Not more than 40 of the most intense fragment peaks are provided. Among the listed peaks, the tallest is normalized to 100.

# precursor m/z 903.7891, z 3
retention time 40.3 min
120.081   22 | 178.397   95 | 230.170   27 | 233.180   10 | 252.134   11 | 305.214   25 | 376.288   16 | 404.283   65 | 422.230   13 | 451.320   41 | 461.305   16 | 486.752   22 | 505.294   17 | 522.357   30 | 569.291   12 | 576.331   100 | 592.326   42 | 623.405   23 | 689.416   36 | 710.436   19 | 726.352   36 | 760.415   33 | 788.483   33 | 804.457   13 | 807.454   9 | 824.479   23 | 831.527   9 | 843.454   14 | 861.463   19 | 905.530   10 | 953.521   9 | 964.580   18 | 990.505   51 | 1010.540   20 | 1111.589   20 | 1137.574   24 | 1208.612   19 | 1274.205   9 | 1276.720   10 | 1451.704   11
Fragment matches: 451.320 (y1) | 522.357 (y2) | 623.405 (y3) | 710.436 (y4) | 824.479 (y5) | 953.521 (y6) | 1010.540 (y7) | 1111.589 (y8) | 505.294 (b2) | 592.326 (b3) | 760.415 (b5) | 861.463 (b6) | 990.505 (b7) | 1137.574 (b8) | 1208.612 (b9) | 1451.704 (b11) | 807.454 (y5-NH3) | 843.454 (b6-H2O) | 120.081 (imm F) | 305.214 (tag ion)
Best match: [TMTpro]-EASPATEFANEFTGENSTAK[TMTpro] (99%)
Chemical formula: C105[13C]14H183N25[15N]4O42
Theoretical neutral mass: 2708.3426 Da
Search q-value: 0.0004
Observed mass: 2708.345 Da
Residues whose order the peaks leave open: E1-A2, P4-A5, N10-E11

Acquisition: Species sampled: Saccharomyces cerevisiae. Experimental condition: strain: W303; material: cells; genotype: wild type; medium: YEPD (yeast extract, peptone, glucose); method: TMT isobaric labelling. Enzymatic digestion was performed using trypsin. MS/MS fragmentation: HCD.